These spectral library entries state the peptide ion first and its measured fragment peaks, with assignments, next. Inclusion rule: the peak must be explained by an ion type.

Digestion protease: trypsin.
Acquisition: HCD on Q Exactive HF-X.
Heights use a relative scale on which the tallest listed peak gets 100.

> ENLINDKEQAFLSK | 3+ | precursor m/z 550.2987
* 101.073/27 [imm. Q]
* 102.057/30 [a1]
* 120.083/26 [imm. F]
* 129.104/81 [y1-H2O]
* 130.088/25 [y1-NH3]
* 147.115/52 [y1]
* 216.137/20 [y2-H2O]
* 226.085/56 [b2-H2O]
* 234.148/89 [y2]
* 244.096/55 [b2]
* 339.171/50 [b3-H2O]
* 347.234/30 [y3]
* 475.776/25 [y8 2+]
* 494.304/25 [y4]
* 533.285/35 [y9 2+]
* 565.343/27 [y5]
* 581.801/33 [y10-NH3 2+]
* 590.312/100 [y10 2+]
* 646.856/61 [y11 2+]
* 693.402/23 [y6]
* 703.398/20 [y12 2+]
* 822.446/43 [y7]
Conf.: 0.99

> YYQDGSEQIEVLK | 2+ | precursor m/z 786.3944
* 101.073/23 [imm. Q]
* 129.104/27 [y1-H2O]
* 130.088/11 [y1-NH3]
* 136.078/93 [imm. Y]
* 147.115/27 [y1]
* 243.136/3 [internal IE]
* 244.096/9 [internal QD]
* 260.201/20 [y2]
* 292.133/11 [internal YQ]
* 299.143/100 [a2]
* 327.138/23 [b2]
* 359.270/12 [y3]
* 407.162/5 [internal YQD]
* 455.199/6 [b3]
* 488.315/18 [y4]
* 570.225/4 [b4]
* 601.400/9 [y5]
* 614.323/19 [y11-H2O 2+]
* 623.330/3 [y11 2+]
* 729.463/8 [y6]
* 777.878/6 [precursor-NH3 2+]
* 945.539/6 [y8]
* 1002.560/23 [y9]
* 1099.571/3 [y10-H2O]
* 1117.589/37 [y10]
* 1227.639/4 [y11-H2O]
* 1228.618/21 [y11-NH3]
* 1245.649/16 [y11]
Conf.: 0.99